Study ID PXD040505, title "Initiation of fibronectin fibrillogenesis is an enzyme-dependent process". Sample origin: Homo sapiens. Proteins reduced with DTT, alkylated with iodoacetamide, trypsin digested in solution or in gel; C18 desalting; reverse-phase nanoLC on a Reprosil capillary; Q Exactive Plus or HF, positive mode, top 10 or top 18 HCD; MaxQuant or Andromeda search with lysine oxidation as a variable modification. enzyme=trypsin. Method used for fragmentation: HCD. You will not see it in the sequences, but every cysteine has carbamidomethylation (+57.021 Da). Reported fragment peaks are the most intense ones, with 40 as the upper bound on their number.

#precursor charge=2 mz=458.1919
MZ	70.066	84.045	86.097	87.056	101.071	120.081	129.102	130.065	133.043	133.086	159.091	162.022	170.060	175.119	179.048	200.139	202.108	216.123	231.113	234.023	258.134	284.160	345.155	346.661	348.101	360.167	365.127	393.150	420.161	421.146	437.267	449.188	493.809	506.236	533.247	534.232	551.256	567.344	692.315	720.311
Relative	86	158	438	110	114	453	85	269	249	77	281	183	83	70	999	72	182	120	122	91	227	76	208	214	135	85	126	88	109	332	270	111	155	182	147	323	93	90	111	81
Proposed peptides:
1. QDGHLWC [outside chance, 30%]
Assigned peaks: 179.048 y1, 86.097 immonium L/I, 421.146 b4-NH3, 534.232 b5-NH3, 159.091 immonium W, 133.043 immonium C(cam), 84.045 immonium Q-NH3, 533.247 b5-H2O, 365.127 y2, 101.071 a1, 449.188 p-H2O++, 420.161 b4-H2O, 551.256 b5, 360.167 b6-H2O++, 720.311 b6-NH3